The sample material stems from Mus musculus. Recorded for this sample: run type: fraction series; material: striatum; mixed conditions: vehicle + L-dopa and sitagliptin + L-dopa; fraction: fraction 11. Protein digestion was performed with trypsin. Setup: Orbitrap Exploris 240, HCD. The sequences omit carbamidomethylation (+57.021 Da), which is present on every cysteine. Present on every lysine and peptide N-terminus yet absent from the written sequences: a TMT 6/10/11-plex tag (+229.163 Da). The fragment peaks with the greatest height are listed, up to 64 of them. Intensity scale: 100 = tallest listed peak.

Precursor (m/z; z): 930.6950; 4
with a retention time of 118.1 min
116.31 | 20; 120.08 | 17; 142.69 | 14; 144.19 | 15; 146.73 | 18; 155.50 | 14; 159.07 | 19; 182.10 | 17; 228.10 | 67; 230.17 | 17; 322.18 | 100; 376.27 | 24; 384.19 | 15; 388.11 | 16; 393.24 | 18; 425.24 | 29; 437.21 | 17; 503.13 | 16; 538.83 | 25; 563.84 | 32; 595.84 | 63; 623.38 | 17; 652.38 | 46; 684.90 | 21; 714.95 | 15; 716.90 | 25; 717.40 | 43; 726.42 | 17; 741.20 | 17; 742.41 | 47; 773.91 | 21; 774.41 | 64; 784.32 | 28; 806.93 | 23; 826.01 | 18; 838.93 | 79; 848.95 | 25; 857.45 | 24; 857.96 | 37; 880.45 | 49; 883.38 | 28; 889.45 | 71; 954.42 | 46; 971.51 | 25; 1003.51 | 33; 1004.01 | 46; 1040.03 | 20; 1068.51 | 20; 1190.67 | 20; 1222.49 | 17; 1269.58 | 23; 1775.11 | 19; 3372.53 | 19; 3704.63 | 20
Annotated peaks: 322.18 [y2] | 437.21 [y3] | 784.32 [y6] | 883.38 [y7] | 954.42 [y8] | 425.24 [b3^2] | 1190.67 [b6] | 595.84 [b6^2] | 652.38 [b7^2] | 716.90 [b8^2] | 774.41 [b9^2] | 838.93 [b10^2] | 889.45 [b11^2] | 1003.51 [b13^2] | 880.45 [b11-H2O^2] | 120.08 [imm. F] | 230.17 [intact tag] | 717.40 [b8^2 13C] | 1004.01 [b13^2 13C]
Peptide call: KM(+15.99)DLIDLEDETIDAEVM(+15.99)NSLAVTMDDFR (90%)
Mods: oxidation on M2 and oxidation on M17
Chemical formula: C152[13C]8H261N35[15N]2O57S3
Theoretical neutral mass: 3718.8033 Da
Error: -14.1 ppm
Explained intensity: 52%
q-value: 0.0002
Protein: Transitional endoplasmic reticulum ATPase (Vcp, Q01853)
Position in protein: 426-453